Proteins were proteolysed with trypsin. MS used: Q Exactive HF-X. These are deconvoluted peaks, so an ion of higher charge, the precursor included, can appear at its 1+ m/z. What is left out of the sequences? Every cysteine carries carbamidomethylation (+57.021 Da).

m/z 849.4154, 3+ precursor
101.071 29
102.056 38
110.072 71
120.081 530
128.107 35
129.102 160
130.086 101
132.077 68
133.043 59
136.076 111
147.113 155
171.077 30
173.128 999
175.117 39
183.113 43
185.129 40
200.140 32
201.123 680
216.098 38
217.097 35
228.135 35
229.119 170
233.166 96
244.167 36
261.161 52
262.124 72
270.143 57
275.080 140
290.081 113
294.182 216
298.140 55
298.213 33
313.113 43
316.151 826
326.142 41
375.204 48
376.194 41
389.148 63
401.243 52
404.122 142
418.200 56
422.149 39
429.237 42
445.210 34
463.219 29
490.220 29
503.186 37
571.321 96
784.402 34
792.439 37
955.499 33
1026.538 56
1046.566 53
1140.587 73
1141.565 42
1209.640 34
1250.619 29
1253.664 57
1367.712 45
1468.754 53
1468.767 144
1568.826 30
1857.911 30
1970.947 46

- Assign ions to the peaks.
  [(173.128, "a2+"), (316.151, "b3+"), (201.123, "b2+"), (120.081, "imm F"), (294.182, "y2+"), (229.119, "int(LD)"), (129.102, "y1-H2O+"), (147.113, "y1+"), (404.122, "int(NCE)"), (275.080, "int(NC)"), (290.081, "int(CE)"), (136.076, "imm Y"), (130.086, "y1-NH3+"), (233.166, "int(LF-CO)"), (1140.587, "y9+"), (389.148, "int(CEV)"), (133.043, "imm C(cam)"), (1253.664, "y10+"), (1026.538, "y8+"), (298.140, "b3-H2O+"), (1468.754, "y12+"), (401.243, "a4+"), (261.161, "int(LF)"), (375.204, "int(LFN)"), (1970.947, "y16+"), (1367.712, "y11+"), (183.113, "b2-H2O+"), (429.237, "b4+"), (422.149, "int(FNC)"), (216.098, "int(TN)"), (102.056, "imm E"), (792.439, "y6+"), (228.135, "int(NL)"), (955.499, "y7+"), (200.140, "int(NL-CO)")]

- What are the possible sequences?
  SLDLFNCEVTNLNAYRENVFK, probability 0.99

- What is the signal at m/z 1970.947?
  m/z 1970.947 represents y16+, namely the last 16 residues (NCEVTNLNAYRENVFK), charge 1+.

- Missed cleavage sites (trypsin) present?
  1, namely after R16.